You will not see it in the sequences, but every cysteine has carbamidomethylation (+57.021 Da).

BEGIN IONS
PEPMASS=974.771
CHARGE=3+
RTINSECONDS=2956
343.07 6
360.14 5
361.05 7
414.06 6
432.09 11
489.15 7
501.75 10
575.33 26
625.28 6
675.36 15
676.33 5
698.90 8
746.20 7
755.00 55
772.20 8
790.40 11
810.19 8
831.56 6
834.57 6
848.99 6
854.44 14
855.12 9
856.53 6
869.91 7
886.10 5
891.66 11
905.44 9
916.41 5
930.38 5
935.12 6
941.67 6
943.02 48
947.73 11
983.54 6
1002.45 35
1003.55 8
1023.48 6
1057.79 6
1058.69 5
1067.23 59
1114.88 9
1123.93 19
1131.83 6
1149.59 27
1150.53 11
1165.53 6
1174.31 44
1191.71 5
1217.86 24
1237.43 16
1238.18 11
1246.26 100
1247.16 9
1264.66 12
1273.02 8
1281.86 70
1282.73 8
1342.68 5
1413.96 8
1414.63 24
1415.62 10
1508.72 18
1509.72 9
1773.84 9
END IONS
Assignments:
y6 675.36
y8 +DD 905.44
y9 +P 1002.45
y9(2+) 501.75
y10 +F 1149.59
y10(2+) 575.33
y11 +D 1264.66
y13 +PF 1508.72
y13(2+) 755.00
y15(2+) +AQ 854.44
y18(2+) +NSH 1023.48
y20(2+) +IS 1123.93
y21(2+) +T 1174.31
y22(2+) +S 1217.86
y23(2+) +G 1246.26
y24(2+) +A 1281.86
y26(3+) +GQ 916.41
b3 +[+27.9949]-M[+15.9949]GQ 361.05
b4 +A 432.09
b5 +G 489.15
b14 1414.63
b17 +PFD 1773.84
b3-H2O 343.07
b14-H2O(2+) 698.90
y7 or b8 790.40
y19(2+) or b20(2+) 1067.23
y6 isotope 676.33
y9 isotope 1003.55
y10 isotope 1150.53
b14 isotope 1415.62
y13 isotope 1509.72
Proposed peptides:
#1 [+27.9949]-M[+15.9949]GQAGSTISNSHAQPFDFPDDSQNAKK	fairly confident, 85%
Bond coverage: 14 of 26
Order not fixed by the main ion series: G2-Q3, I8-S9, N10-H12, A13-Q14, P15-F16, S22-K27

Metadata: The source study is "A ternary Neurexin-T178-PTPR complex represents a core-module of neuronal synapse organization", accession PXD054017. Species listed for the study: Mus musculus and Rattus norvegicus. Sample conditions: material: brain membrane fraction; treatment: affinity purification with anti-TAFA1; method: Orbitrap Elite, CID top10. The protein sample was treated with trypsin for digestion. Fragmentation: CID. Fragments were measured at unit resolution, so match them within 0.5 m/z.